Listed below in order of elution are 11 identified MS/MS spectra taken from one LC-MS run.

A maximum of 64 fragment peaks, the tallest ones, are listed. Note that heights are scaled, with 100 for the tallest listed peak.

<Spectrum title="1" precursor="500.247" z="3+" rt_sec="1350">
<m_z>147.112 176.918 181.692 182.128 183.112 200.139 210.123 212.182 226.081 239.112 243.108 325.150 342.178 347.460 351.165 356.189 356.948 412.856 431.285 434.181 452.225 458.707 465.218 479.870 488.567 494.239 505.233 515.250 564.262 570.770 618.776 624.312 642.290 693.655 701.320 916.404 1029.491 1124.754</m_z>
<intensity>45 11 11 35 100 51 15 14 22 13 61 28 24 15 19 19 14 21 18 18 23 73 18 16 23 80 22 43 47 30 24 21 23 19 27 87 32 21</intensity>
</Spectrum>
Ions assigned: {"147.112": "y1 +K", "564.262": "y5", "701.320": "y6 +H", "351.165": "y6++", "916.404": "y9 +SGA", "458.707": "y9++", "1029.491": "y10 +I", "515.250": "y10++", "342.178": "b3 +QVN", "570.770": "y11-NH3++", "210.123": "b2-H2O", "325.150": "b3-NH3", "452.225": "b4-H2O", "200.139": "a2", "494.239": "parent-H2O+++", "243.108": "internal NQ", "356.189": "internal NQI"}
Top hit: QVNQISGAHNTSDK (strong, 90%)

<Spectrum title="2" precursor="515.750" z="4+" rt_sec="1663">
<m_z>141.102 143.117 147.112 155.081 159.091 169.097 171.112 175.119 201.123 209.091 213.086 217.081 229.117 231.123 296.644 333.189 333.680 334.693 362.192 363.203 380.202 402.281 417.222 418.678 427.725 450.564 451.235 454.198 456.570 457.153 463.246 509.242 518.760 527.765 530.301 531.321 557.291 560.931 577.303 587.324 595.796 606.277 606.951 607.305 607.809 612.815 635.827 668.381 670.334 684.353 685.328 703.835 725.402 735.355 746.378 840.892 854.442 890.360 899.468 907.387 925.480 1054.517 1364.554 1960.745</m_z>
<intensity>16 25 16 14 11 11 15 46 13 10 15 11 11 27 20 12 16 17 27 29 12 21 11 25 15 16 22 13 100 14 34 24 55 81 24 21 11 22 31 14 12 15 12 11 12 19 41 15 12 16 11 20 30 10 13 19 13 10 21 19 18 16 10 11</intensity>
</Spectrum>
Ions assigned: {"175.119": "y1 +R", "402.281": "y3 +VK", "531.321": "y4 +E", "668.381": "y5 +H", "334.693": "y5++", "725.402": "y6 +G", "363.203": "y6++", "854.442": "y7 +E", "427.725": "y7++", "925.480": "y8 +A", "463.246": "y8++", "1054.517": "y9 +E", "527.765": "y9++", "577.303": "y10++ +V", "612.815": "y11++ +A", "670.334": "y12++ +D", "840.892": "y15++ +PDE", "560.931": "y15+++", "380.202": "b3 +NKH", "296.644": "b5++ +PD", "418.678": "b7++ +ED", "907.387": "b8 +A", "454.198": "b8++", "518.760": "y9-H2O++", "362.192": "b3-H2O", "890.360": "b8-NH3", "143.117": "internal AV-CO", "171.112": "internal AV", "201.123": "internal VE-CO", "213.086": "internal PD", "229.117": "internal VE", "457.153": "internal PDED"}
Top hit: NKHPDEDAVEAEGHEVKR (very strong, 99%)

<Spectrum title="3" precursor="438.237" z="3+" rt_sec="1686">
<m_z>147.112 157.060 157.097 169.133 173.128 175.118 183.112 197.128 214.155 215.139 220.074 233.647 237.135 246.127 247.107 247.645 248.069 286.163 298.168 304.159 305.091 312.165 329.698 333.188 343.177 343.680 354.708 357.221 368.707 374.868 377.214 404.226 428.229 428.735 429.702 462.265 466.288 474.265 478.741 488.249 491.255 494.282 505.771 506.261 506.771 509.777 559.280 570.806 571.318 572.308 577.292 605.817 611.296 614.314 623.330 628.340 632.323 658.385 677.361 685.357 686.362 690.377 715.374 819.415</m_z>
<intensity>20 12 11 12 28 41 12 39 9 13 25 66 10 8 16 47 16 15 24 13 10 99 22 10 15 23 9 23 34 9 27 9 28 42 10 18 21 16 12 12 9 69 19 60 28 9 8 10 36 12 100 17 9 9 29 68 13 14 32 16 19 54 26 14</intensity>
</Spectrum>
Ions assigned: {"175.118": "y1 +R", "377.214": "y3 +TT", "506.261": "y4 +E", "577.292": "y5 +A", "690.377": "y6 +L", "819.415": "y7 +E", "478.741": "y8++ +H", "357.221": "b3 +RLS", "494.282": "b4 +H", "247.645": "b4++", "623.330": "b5 +E", "312.165": "b5++", "368.707": "b6++ +L", "404.226": "b7++ +A", "488.249": "y4-H2O", "559.280": "y5-H2O", "466.288": "a4"}
Top hit: RLSHELAETTR (very strong, 99%)

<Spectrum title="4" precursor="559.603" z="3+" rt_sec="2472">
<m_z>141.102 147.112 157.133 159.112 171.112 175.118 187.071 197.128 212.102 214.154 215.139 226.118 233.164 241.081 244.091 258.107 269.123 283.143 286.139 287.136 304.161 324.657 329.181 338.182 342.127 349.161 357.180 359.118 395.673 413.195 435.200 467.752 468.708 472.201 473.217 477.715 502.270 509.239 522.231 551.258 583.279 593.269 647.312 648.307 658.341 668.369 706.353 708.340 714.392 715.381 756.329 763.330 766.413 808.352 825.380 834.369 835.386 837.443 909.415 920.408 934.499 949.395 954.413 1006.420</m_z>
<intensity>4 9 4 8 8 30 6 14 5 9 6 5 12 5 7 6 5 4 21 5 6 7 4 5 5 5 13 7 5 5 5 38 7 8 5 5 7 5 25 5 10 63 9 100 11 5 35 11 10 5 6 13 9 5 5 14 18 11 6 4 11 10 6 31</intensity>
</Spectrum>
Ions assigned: {"175.118": "y1 +R", "304.161": "y2 +E", "435.200": "y3 +M", "522.231": "y4 +S", "593.269": "y5 +A", "706.353": "y6 +I", "287.136": "y2-NH3", "349.161": "b6-NH3++", "954.413": "b8-NH3", "477.715": "b8-NH3++", "214.154": "a2"}
Top hit: QIKDDNQEIASMER (very strong, 99%)

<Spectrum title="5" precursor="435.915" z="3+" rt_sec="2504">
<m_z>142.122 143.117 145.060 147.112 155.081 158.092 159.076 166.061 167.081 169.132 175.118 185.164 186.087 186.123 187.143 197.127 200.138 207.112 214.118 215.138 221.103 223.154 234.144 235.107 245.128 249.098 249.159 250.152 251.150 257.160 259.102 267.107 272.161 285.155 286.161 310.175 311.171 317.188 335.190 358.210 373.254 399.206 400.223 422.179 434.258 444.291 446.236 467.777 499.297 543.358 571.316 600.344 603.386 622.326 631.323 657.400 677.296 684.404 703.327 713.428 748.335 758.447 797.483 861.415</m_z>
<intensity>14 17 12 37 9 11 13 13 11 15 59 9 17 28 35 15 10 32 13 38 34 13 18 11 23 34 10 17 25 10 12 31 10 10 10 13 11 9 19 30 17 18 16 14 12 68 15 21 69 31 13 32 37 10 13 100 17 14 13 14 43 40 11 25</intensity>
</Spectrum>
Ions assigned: {"147.112": "y1 +K", "234.144": "y2 +S", "335.190": "y3 +T", "434.258": "y4 +V", "571.316": "y5 +H", "286.161": "y5++", "684.404": "y6 +I", "797.483": "y7 +L", "467.777": "y8++ +H", "145.060": "b2 +SG", "259.102": "b3 +N", "622.326": "b6 +LHL"}
Top hit: SGNLHLIHVTSK (strong, 90%)

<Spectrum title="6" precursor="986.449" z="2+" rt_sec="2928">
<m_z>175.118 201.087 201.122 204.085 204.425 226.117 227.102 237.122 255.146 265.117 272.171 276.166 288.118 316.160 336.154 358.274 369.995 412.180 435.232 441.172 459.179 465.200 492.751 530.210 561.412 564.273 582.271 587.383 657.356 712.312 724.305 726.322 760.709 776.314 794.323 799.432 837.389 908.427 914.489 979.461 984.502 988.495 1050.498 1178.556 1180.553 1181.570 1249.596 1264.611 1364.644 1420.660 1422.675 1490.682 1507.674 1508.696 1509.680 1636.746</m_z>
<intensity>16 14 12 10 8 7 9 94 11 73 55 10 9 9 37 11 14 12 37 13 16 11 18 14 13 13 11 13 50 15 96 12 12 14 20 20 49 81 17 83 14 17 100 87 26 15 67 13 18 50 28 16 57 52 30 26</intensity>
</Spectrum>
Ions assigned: {"175.118": "y1 +R", "272.171": "y2 +P", "435.232": "y3 +Y", "564.273": "y4 +E", "724.305": "y5 +C[Carbamidomethyl]", "837.389": "y6 +I", "908.427": "y7 +A", "979.461": "y8 +A", "1050.498": "y9 +A", "1178.556": "y10 +Q", "1249.596": "y11 +A", "1420.660": "y13 +GN", "1507.674": "y14 +S", "1636.746": "y15 +E", "265.117": "b2 +TY", "336.154": "b3 +A", "465.200": "b4 +E", "794.323": "b8", "255.146": "y2-NH3", "776.314": "b8-H2O", "237.122": "a2", "201.087": "internal AE", "288.118": "internal AES"}
Top hit: TYAESGNAQAAAIC[Carbamidomethyl]EYPR (very strong, 99%)

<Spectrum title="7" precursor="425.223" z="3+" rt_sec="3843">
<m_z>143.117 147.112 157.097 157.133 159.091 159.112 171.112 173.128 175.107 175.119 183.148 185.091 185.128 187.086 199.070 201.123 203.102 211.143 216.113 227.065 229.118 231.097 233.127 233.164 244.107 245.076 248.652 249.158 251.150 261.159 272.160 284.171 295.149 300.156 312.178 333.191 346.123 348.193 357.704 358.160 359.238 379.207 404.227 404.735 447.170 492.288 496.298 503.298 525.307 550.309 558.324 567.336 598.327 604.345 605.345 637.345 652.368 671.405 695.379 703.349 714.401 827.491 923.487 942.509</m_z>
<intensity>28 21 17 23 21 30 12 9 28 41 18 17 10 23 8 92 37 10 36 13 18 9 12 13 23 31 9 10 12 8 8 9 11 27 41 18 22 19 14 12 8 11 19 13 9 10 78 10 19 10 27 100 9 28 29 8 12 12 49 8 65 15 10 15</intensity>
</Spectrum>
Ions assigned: {"175.119": "y1 +R", "312.178": "y2 +H", "496.298": "y4 +AI", "248.652": "y4++", "567.336": "y5 +A", "284.171": "y5++", "714.401": "y6 +F", "357.704": "y6++", "827.491": "y7 +L", "942.509": "y8 +D", "203.102": "b2 +TT", "447.170": "b4 +ED", "295.149": "y2-NH3", "550.309": "y5-NH3", "185.091": "b2-H2O", "175.107": "a2", "346.123": "internal TED", "358.160": "internal EDL"}
Top hit: TTEDLFAAIHR (very strong, 99%)

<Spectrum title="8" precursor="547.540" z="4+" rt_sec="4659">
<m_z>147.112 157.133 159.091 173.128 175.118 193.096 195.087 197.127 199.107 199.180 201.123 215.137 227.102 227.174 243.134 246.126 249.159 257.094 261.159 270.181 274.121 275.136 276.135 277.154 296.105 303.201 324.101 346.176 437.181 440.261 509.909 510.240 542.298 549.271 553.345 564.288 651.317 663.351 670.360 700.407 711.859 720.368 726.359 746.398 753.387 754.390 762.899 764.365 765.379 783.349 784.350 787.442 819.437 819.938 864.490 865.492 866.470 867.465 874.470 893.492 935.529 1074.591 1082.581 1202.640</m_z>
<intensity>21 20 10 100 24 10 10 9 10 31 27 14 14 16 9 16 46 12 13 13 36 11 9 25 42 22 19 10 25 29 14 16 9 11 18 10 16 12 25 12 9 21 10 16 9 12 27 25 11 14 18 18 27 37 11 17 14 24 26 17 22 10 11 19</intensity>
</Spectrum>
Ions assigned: {"147.112": "y1 +K", "303.201": "y3 +GV", "440.261": "y4 +H", "553.345": "y5 +L", "700.407": "y6 +F", "787.442": "y7 +S", "874.470": "y8 +S", "1074.591": "y10 +SL", "1202.640": "y12 +GA", "670.360": "y13++ +H", "762.899": "y15++ +GQ", "819.437": "y16++ +I", "274.121": "b2 +LC[Carbamidomethyl]", "437.181": "b3 +Y", "663.351": "b5 +LI", "720.368": "b6 +G", "754.390": "y15-NH3++", "867.465": "y17-NH3++", "246.126": "a2", "819.938": "y16++ M+1"}
Top hit: LC[Carbamidomethyl]YLIGQHGASLSSFLHGVK (very strong, 99%)

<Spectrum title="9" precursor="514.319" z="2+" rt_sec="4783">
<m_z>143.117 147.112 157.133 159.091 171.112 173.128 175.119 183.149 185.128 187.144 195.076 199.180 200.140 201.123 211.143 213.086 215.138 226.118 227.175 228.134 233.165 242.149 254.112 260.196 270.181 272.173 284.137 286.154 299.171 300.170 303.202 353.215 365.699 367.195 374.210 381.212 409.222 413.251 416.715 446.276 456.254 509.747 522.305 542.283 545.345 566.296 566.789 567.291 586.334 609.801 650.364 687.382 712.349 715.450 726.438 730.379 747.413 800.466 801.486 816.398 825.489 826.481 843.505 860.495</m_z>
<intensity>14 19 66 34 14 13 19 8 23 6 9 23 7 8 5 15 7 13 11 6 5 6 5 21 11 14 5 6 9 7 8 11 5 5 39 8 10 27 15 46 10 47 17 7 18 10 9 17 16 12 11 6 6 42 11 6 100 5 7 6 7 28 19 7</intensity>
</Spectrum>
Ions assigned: {"147.112": "y1 +K", "260.196": "y2 +L", "446.276": "y3 +W", "545.345": "y4 +V", "715.450": "y6 +GL", "843.505": "y7 +Q", "185.128": "b2 +AL", "826.481": "y7-NH3", "157.133": "a2", "270.181": "internal GLV", "299.171": "internal LQG", "159.091": "imm(W)"}
Top hit: ALQGLVWLK (very strong, 99%)

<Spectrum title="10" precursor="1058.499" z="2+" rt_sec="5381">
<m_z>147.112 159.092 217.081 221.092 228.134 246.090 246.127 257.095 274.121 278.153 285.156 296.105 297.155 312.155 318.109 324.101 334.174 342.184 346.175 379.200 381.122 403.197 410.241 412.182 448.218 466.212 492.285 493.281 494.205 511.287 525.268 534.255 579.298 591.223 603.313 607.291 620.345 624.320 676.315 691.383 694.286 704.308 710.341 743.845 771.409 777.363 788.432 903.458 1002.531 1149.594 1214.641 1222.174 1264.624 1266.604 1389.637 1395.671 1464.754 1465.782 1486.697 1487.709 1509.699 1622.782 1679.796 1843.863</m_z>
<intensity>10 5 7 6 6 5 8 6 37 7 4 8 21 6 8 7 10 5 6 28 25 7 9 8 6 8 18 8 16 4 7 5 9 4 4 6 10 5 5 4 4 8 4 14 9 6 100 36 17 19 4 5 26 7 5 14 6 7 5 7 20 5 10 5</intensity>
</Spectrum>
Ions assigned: {"147.112": "y1 +K", "278.153": "y2 +M", "379.200": "y3 +T", "492.285": "y4 +I", "620.345": "y5 +Q", "691.383": "y6 +A", "788.432": "y7 +P", "903.458": "y8 +D", "1002.531": "y9 +V", "1149.594": "y10 +F", "1264.624": "y11 +D", "1395.671": "y12 +M", "1509.699": "y13 +N", "1622.782": "y14 +L", "1679.796": "y15 +G", "274.121": "b2 +LC[Carbamidomethyl]", "494.205": "b4 +YG", "607.291": "b5 +L", "603.313": "y5-NH3", "771.409": "y7-NH3", "704.308": "b6-NH3", "246.127": "a2", "466.212": "a4", "579.298": "a5", "221.092": "internal YG", "228.134": "internal LN", "246.090": "internal NM", "285.156": "internal GLN", "296.105": "internal C[Carbamidomethyl]Y-CO", "297.155": "internal PAQ", "312.155": "internal VDP", "324.101": "internal C[Carbamidomethyl]Y", "334.174": "internal YGL", "381.122": "internal C[Carbamidomethyl]YG", "410.241": "internal PAQI", "412.182": "internal DPAQ", "448.218": "internal YGLN", "511.287": "internal PAQIT"}
Top hit: LC[Carbamidomethyl]YGLNMDFVDPAQITMK (very strong, 99%)

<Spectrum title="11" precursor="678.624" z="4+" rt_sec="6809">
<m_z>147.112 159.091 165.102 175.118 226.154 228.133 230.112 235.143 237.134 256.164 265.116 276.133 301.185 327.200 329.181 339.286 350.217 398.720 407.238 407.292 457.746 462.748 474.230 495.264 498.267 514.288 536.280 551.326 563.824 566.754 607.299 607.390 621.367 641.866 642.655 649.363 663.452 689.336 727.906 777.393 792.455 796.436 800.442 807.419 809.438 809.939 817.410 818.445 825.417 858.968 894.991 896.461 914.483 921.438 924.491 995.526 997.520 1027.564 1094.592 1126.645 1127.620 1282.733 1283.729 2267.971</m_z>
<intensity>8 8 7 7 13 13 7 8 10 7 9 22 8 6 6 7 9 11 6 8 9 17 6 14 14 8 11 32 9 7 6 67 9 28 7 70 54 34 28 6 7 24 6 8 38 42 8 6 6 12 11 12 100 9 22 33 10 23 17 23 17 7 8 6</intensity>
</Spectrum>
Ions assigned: {"175.118": "y1 +R", "689.336": "y6", "914.483": "y8 +PK", "457.746": "y8++", "1027.564": "y9 +L", "514.288": "y9++", "1126.645": "y10 +V", "563.824": "y10++", "1282.733": "y12 +GV", "641.866": "y12++", "727.906": "y14++ +TA", "809.438": "y15++ +Y", "858.968": "y16++ +V", "237.134": "b2 +VH", "350.217": "b3 +L", "536.280": "b5 +EG", "649.363": "b6 +I", "796.436": "b7 +F", "398.720": "b7++", "924.491": "b8 +Q", "462.748": "b8++", "995.526": "b9 +A", "498.267": "b9++", "1094.592": "b10 +V", "621.367": "a6", "226.154": "internal PK", "228.133": "internal AGV", "230.112": "internal TAG", "256.164": "internal GVV", "265.116": "internal YT", "276.133": "internal FQ", "327.200": "internal AGVV", "329.181": "internal TAGV", "809.939": "y15++ M+1", "1283.729": "y12 M+1"}
Top hit: VHLEGIFQAVYTAGVVLPKPVGTC[Carbamidomethyl]R (very strong, 99%)

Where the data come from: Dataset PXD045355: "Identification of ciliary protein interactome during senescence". The sample originates from Homo sapiens. The study asks how the ciliary protein FBF1 moves from the ciliary base to the nucleus during senescence in stressed renal epithelial cells. BirA-based proximity labelling with FBF1 as bait (compared with BirA alone) was done in unirradiated cells and 10 days after ionizing radiation. APEX2 proximity labelling with CENEXIN1 (ODF2) as bait (compared with APEX2 alone) identified further interactors. Proximity biotinylation (FBF1-BirA or CENEXIN1-APEX2), streptavidin pull-down; BirA samples by SDS-PAGE whole-lane in-gel trypsin digestion, APEX2 samples by on-bead digestion; label-free LC-MS/MS on Q Exactive. Proteins were cut into peptides with trypsin. Mass spectrometer: Q Exactive.